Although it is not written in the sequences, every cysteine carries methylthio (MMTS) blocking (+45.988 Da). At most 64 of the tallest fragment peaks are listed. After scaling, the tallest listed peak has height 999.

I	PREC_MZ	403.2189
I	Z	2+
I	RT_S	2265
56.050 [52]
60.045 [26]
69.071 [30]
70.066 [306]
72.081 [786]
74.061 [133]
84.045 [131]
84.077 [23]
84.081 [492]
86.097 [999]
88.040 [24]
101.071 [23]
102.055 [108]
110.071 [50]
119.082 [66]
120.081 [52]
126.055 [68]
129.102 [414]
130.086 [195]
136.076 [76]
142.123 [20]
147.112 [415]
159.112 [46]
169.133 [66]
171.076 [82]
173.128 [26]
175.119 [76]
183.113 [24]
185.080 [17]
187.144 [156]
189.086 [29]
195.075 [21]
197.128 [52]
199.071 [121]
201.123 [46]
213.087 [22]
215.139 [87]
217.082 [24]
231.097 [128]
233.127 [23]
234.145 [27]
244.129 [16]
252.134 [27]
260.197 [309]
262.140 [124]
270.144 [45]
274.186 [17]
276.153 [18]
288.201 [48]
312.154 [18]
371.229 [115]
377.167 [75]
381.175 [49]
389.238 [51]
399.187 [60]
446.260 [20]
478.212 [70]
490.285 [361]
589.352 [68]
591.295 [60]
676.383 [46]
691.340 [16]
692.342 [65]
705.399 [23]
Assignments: imm. S at 60.045, imm. V at 72.081, imm. T at 74.061, imm. E-H2O at 84.045, imm. K-NH3 at 84.081, imm. L/I at 86.097, a1 at 102.055, y1-H2O at 129.102, y1-NH3 at 130.086, y1 at 147.112, internal VT-CO at 173.128, internal VT-H2O at 183.113, a2 at 189.086, b2-H2O at 199.071, internal VT at 201.123, internal TE-H2O at 213.087, b2 at 217.082, internal TE at 231.097, y2 at 260.197, y3-H2O at 371.229, y3 at 389.238, b4-H2O at 399.187, y4 at 490.285, y5 at 589.352, y6 at 676.383
Best match: ESVTEIK
Estimated confidence: 0.99
Next best: none
Mods: none
Molecular formula: C34H60N8O14
Precursor mass error: +0.4 ppm
Backbone bonds with an ion: 6 of 6
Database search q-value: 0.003
Protein's organism: Saccharomyces cerevisiae
Observed mass: 804.423 Da

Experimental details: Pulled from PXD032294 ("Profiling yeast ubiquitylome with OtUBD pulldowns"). Origin (species): Saccharomyces cerevisiae. Conditions of this sample: material: whole cell lysate, affinity pulldown eluate; medium: YPD; time: mid-exponential phase. Protease for the digest: trypsin. Analysis was carried out on Q Exactive.